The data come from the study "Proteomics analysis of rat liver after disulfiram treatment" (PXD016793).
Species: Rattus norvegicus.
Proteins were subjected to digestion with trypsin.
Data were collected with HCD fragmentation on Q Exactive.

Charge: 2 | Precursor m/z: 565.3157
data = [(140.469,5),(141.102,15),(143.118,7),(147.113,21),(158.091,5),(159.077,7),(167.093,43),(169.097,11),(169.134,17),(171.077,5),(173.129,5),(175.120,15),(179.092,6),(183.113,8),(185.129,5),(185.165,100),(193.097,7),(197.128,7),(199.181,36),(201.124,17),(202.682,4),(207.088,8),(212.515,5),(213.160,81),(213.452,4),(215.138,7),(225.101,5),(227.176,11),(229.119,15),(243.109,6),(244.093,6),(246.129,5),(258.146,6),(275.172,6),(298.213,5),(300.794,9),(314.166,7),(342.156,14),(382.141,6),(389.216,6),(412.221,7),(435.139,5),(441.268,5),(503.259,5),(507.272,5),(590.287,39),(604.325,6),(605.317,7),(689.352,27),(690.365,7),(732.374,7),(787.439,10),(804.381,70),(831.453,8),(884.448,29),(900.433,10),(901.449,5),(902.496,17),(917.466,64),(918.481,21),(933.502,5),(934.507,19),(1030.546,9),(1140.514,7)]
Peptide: VLIDVSNNQK (high, 99%)
Modifications: none
Calculated mass: 1128.6139 Da
Precursor mass error: +2.6 ppm
Bonds covered: 9 of 9
Precursor neutral mass: 1128.617 Da
Ion assignments: [(185.165, "a(2)"), (213.160, "b(2)"), (804.381, "y(7)"), (917.466, "y(8)"), (590.287, "y(5)"), (199.181, "LI-CO internal"), (689.352, "y(6)"), (147.113, "y(1)"), (201.124, "ID-CO internal"), (229.119, "ID internal"), (227.176, "LI internal"), (900.433, "y(8)-NH3"), (1030.546, "y(9)"), (275.172, "y(2)"), (243.109, "NQ internal"), (389.216, "y(3)"), (258.146, "y(2)-NH3"), (507.272, "y(9)-NH3²⁺"), (441.268, "b(4)"), (503.259, "y(4)")]